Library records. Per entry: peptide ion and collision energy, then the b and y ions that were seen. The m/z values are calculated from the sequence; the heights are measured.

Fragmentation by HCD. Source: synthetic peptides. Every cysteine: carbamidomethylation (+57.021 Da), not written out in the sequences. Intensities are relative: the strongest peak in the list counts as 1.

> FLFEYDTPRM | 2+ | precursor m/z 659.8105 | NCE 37
1) 150.0583/0.020 y(1)
2) 261.1598/0.550 b(2)
3) 306.1594/0.020 y(2)
4) 403.2122/0.260 y(3)
5) 408.2282/0.050 b(3)
6) 504.2599/0.730 y(4)
7) 619.2868/0.300 y(5)
8) 782.3502/0.760 y(6)
9) 911.3928/0.610 y(7)
10) 1058.4612/1.000 y(8)
11) 1171.5452/0.090 y(9)

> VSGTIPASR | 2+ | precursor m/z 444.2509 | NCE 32
1) 175.1190/0.050 y(1)
2) 187.1077/0.200 b(2)
3) 215.6241/0.050 y(4)(2+)
4) 244.1292/0.010 b(3)
5) 262.1510/0.010 y(2)
6) 272.1661/0.010 y(5)(2+)
7) 333.1881/0.020 y(3)
8) 345.1768/0.060 b(4)
9) 430.2408/1.000 y(4)
10) 543.3250/0.170 y(5)
11) 644.3726/0.080 y(6)
12) 701.3940/0.670 y(7)
13) 788.4261/0.670 y(8)

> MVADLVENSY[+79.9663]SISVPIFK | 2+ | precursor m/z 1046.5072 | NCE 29
1) 147.1128/0.020 y(1)
2) 231.1162/0.120 b(2)
3) 294.1812/0.120 y(2)
4) 302.1533/0.020 b(3)
5) 417.1802/0.140 b(4)
6) 504.3181/1.000 y(4)
7) 530.2643/0.140 b(5)
8) 603.3865/0.020 y(5)
9) 629.3327/0.080 b(6)
10) 690.4185/0.130 y(6)
11) 758.3753/0.030 b(7)
12) 890.5346/0.060 y(8)
13) 1133.5642/0.030 y(9)
14) 1220.5963/0.100 y(10)
15) 1334.6392/0.130 y(11)
16) 1463.6818/0.190 y(12)
17) 1562.7502/0.090 y(13)

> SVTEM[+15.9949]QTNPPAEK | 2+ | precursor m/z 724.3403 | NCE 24
1) 147.1128/0.060 y(1)
2) 187.1077/0.090 b(2)
3) 276.1554/0.080 y(2)
4) 288.1554/0.060 b(3)
5) 347.1925/0.030 y(3)
6) 417.1980/0.040 b(4)
7) 444.2453/0.110 y(4)
8) 516.2449/0.100 y(9)(2+)
9) 541.2980/1.000 y(5)
10) 564.2334/0.040 b(5)
11) 580.7662/0.060 y(10)(2+)
12) 631.2901/0.510 y(11)(2+)
13) 655.3409/0.140 y(6)
14) 680.8243/0.020 y(12)(2+)
15) 756.3887/0.150 y(7)
16) 793.3397/0.050 b(7)
17) 884.4472/0.110 y(8)
18) 907.3826/0.210 b(8)
19) 1004.4354/0.030 b(9)
20) 1031.4827/0.160 y(9)
21) 1160.5253/0.060 y(10)
22) 1172.5253/0.030 b(11)
23) 1261.5729/0.090 y(11)
24) 1301.5677/0.020 b(12)

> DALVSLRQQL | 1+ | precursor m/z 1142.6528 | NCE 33
1) 187.0713/0.050 b(2)
2) 260.1605/0.010 y(2)
3) 300.1554/0.330 b(3)
4) 388.2191/0.050 y(3)
5) 399.2238/0.140 b(4)
6) 486.2558/0.110 b(5)
7) 544.3202/0.060 y(4)
8) 599.3399/0.030 b(6)
9) 657.4042/0.080 y(5)
10) 744.4363/0.050 y(6)
11) 755.4410/0.250 b(7)
12) 843.5047/0.030 y(7)
13) 883.4996/0.070 b(8)
14) 956.5887/0.030 y(8)
15) 1011.5582/0.080 b(9)
16) 1027.6259/1.000 y(9)

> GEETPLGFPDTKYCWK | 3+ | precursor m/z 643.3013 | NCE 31
1) 147.1128/0.210 y(1)
2) 187.0713/0.890 b(2)
3) 316.1139/0.210 b(3)
4) 333.1921/0.160 y(2)
5) 392.6942/0.020 y(5)(2+)
6) 417.1616/0.160 b(4)
7) 443.2180/0.240 y(6)(2+)
8) 493.2228/0.160 y(3)
9) 500.7315/0.020 y(7)(2+)
10) 549.2579/0.650 y(8)(2+)
11) 622.7921/0.120 y(9)(2+)
12) 651.3028/0.340 y(10)(2+)
13) 656.2861/0.330 y(4)
14) 707.8448/0.240 y(11)(2+)
15) 756.3712/0.800 y(12)(2+)
16) 784.3810/0.080 y(5)
17) 806.8951/0.140 y(13)(2+)
18) 871.4163/0.060 y(14)(2+)
19) 885.4287/0.220 y(6)
20) 1000.4557/0.100 y(7)
21) 1097.5084/1.000 y(8)
22) 1244.5769/0.090 y(9)
23) 1301.5983/0.250 y(10)
24) 1414.6824/0.050 y(11)

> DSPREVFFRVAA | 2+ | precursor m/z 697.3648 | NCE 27
1) 161.0921/0.020 y(2)
2) 456.2201/0.020 b(4)
3) 567.7881/0.060 b(9)(2+)
4) 596.3353/0.070 y(10)(2+)
5) 617.3224/0.020 b(10)(2+)
6) 639.8513/1.000 y(11)(2+)
7) 652.8409/0.040 b(11)(2+)
8) 684.3311/0.010 b(6)
9) 710.3984/0.030 y(6)
10) 809.4669/0.030 y(7)
11) 831.3995/0.010 b(7)
12) 938.5094/0.020 y(8)
13) 978.4680/0.010 b(8)

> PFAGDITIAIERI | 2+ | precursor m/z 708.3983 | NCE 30
1) 132.1019/0.050 y(1)
2) 245.1284/0.540 b(2)
3) 288.2030/0.070 y(2)
4) 316.1656/0.260 b(3)
5) 373.1870/0.080 b(4)
6) 417.2456/0.070 y(3)
7) 488.2140/0.340 b(5)
8) 530.3297/0.090 y(4)
9) 601.3668/0.240 y(5)
10) 702.3457/0.060 b(7)
11) 714.4509/0.190 y(6)
12) 815.4985/0.520 y(7)
13) 928.5826/0.330 y(8)
14) 1043.6095/0.180 y(9)
15) 1100.6310/0.390 y(10)
16) 1171.6681/1.000 y(11)
17) 1318.7366/0.240 y(12)

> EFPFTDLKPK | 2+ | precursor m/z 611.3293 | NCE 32
1) 147.1128/0.020 y(1)
2) 244.1656/0.220 y(2)
3) 277.1183/0.090 b(2)
4) 372.2605/0.060 y(3)
5) 424.7475/0.020 y(7)(2+)
6) 473.2738/1.000 y(8)(2+)
7) 485.3446/0.110 y(4)
8) 546.8080/0.050 y(9)(2+)
9) 600.3715/0.090 y(5)
10) 701.4192/0.390 y(6)
11) 848.4876/0.230 y(7)
12) 945.5404/0.410 y(8)

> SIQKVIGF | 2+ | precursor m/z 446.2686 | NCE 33
1) 166.0863/1.000 y(1)
2) 201.1234/0.560 b(2)
3) 223.1077/0.860 y(2)
4) 329.1819/0.240 b(3)
5) 336.1918/0.190 y(3)
6) 402.7525/0.050 y(7)(2+)
7) 435.2602/0.100 y(4)
8) 457.2769/0.130 b(4)
9) 556.3453/0.600 b(5)
10) 563.3552/0.380 y(5)
11) 669.4294/0.150 b(6)
12) 691.4138/0.610 y(6)
13) 726.4509/0.050 b(7)

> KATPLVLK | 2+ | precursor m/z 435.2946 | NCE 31
1) 147.1128/0.797 y(1)
2) 200.1394/0.188 b(2)
3) 260.1969/0.507 y(2)
4) 285.2047/0.087 y(5)(2+)
5) 301.1870/0.145 b(3)
6) 359.2653/0.232 y(3)
7) 511.3239/0.174 b(5)
8) 569.4021/0.754 y(5)
9) 610.3923/0.406 b(6)
10) 670.4498/0.652 y(6)
11) 723.4763/0.290 b(7)
12) 741.4869/1.000 y(7)

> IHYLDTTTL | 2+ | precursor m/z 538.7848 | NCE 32
1) 132.1019/0.680 y(1)
2) 233.1496/1.000 y(2)
3) 251.1503/0.940 b(2)
4) 321.6659/0.050 b(5)(2+)
5) 334.1973/0.040 y(3)
6) 372.1898/0.050 b(6)(2+)
7) 414.2136/0.840 b(3)
8) 435.2449/0.010 y(4)
9) 527.2977/0.250 b(4)
10) 642.3246/0.480 b(5)
11) 663.3560/0.020 y(6)
12) 743.3723/0.250 b(6)
13) 826.4193/0.410 y(7)
14) 844.4199/0.130 b(7)
15) 945.4677/0.060 b(8)

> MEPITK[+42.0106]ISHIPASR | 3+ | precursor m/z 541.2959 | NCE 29
1) 175.1190/0.020 y(1)
2) 215.6241/0.020 y(4)(2+)
3) 261.0904/0.170 b(2)
4) 384.2116/0.020 y(7)(2+)
5) 430.2408/0.360 y(4)
6) 440.7536/0.020 y(8)(2+)
7) 525.8063/0.060 y(9)(2+)
8) 543.3250/0.050 y(5)
9) 576.3302/0.420 y(10)(2+)
10) 632.8723/0.130 y(11)(2+)
11) 680.3839/0.040 y(6)
12) 681.3986/1.000 y(12)(2+)
13) 745.9199/0.040 y(13)(2+)
14) 767.4158/0.120 y(7)
15) 880.4999/0.060 y(8)
16) 1050.6055/0.020 y(9)
17) 1151.6531/0.050 y(10)

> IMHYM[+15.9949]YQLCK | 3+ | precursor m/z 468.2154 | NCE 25
1) 147.1128/0.070 y(1)
2) 245.1318/0.010 b(2)
3) 273.1307/0.010 b(4)(2+)
4) 307.1435/0.150 y(2)
5) 346.6484/0.100 b(5)(2+)
6) 356.1783/0.020 y(5)(2+)
7) 382.1907/0.110 b(3)
8) 420.2275/0.360 y(3)
9) 428.1800/0.030 b(6)(2+)
10) 492.2093/0.080 b(7)(2+)
11) 511.2277/0.030 y(7)(2+)
12) 545.2541/0.050 b(4)
13) 548.2861/0.160 y(4)
14) 579.7571/0.270 y(8)(2+)
15) 645.2774/1.000 y(9)(2+)
16) 692.2895/0.210 b(5)
17) 711.3494/0.160 y(5)
18) 855.3528/0.060 b(6)
19) 858.3848/0.030 y(6)
20) 983.4114/0.060 b(7)
21) 1021.4482/0.110 y(7)